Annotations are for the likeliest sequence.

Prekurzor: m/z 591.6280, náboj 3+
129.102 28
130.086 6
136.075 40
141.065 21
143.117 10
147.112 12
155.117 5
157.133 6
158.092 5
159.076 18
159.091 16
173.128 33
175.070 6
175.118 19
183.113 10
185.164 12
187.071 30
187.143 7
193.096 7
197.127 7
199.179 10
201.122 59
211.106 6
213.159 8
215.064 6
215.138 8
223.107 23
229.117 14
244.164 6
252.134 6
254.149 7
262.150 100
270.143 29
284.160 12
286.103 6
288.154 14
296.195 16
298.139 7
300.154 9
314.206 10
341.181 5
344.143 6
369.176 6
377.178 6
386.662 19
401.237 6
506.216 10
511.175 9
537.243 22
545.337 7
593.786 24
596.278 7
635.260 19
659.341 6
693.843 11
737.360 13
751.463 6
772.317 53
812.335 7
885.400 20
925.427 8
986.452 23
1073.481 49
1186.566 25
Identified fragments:
175.12 y(1)
262.15 y(2)
377.18 y(3)
506.22 y(4)
635.26 y(5)
772.32 y(6)
386.66 y(6)++
885.40 y(7)
986.45 y(8)
1073.48 y(9)
537.24 y(9)++
1186.57 y(10)
593.79 y(10)++
693.84 y(12)++
737.36 y(13)++
187.07 b(2)
300.15 b(3)
158.09 y(1)-NH3
369.18 b(4)-H2O
159.08 a(2)
173.13 internal-LS-CO
175.07 internal-SS
183.11 internal-LS-H2O
187.14 internal-TL-CO
197.13 internal-TL-H2O
201.12 internal-LS
215.14 internal-TL
229.12 internal-DL
270.14 internal-LSS-H2O
288.15 internal-LSS
296.20 internal-SIL-H2O
314.21 internal-SIL
401.24 internal-LSSI
511.18 internal-HEED
Top candidate: ADLSSILSTLHEEDSR
Conf.: 99%
Modifications: none | Monoisotopic mass: 1771.8588 Da | Error: +1.9 ppm | Matched intensity: 69% | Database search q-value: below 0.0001 | Observed mass: 1771.862 Da

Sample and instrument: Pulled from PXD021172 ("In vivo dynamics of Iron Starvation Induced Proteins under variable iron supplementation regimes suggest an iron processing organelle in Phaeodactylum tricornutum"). The biological material was derived from Phaeodactylum tricornutum. Recorded for this sample: material: cells. Proteins were cut into peptides with trypsin. Data were collected on Q Exactive Plus.